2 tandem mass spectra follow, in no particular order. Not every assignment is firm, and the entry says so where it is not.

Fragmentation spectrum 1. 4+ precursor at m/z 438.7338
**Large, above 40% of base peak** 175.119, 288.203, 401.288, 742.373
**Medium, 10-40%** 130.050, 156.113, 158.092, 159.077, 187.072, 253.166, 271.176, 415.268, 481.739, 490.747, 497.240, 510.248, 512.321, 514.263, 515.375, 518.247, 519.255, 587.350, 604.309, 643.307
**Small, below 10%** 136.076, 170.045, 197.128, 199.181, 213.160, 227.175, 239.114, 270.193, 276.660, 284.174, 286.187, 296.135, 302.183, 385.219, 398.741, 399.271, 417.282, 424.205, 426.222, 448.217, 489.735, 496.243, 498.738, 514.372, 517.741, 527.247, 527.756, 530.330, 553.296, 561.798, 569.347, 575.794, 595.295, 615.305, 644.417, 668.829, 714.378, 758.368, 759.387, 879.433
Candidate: EEWIAYIC(+57.02)REILR via the M+1 peak - likely, 70%
Precursor neutral mass: 1750.906 Da (M+1 peak)
Peak identities: y1 175.12, y2 288.20, y3 401.29, y4 530.33, y1-NH3 158.09, y2-H2O 270.19, y2-NH3 271.18, y4-H2O 512.32, y8-NH3++ 553.30, imm(Y) 136.08

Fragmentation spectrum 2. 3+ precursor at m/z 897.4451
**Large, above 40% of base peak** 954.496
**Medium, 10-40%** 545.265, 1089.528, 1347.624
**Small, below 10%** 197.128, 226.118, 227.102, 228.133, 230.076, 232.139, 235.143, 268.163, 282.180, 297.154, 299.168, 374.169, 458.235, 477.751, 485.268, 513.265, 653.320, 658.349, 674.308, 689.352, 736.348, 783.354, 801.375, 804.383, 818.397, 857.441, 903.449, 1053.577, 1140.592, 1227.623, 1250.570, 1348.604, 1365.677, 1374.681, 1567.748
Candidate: AVDNLSAFASNPEFSSVPAQISPEGR - probable, 90%
Protein: Talin-1 (Tln1, P26039); Position in protein: 1568-1593; Organism: Mus musculus; Precursor neutral mass: 2689.313 Da
Peak identities: y2 232.14, y4 458.24, y5 545.27, y6 658.35, y8 857.44, y9 954.50, y9++ 477.75, y11 1140.59, y12 1227.62, y13 1374.68, y21++ 1089.53, b5 513.27, b8 818.40, b7-H2O 653.32, b8-NH3 801.38, a5 485.27, int. VP 197.13, int. PE 227.10, int. NL 228.13, int. DN 230.08, int. VPA 268.16, int. PAQ 297.15, int. PEF 374.17

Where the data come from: Source organism: Mus musculus. The study examines early vascular remodeling after arteriovenous fistula (AVF) creation in mice. Inferior vena cava tissue was collected at postoperative day 7 from AVF and sham-operated male mice and profiled by proteomics to find differentially expressed proteins and pathways. Conditions of this sample: material: inferior vena cava tissue; time: postoperative day 7. The proteins underwent trypsin digestion. The experiment used Q Exactive HF as its mass spectrometer.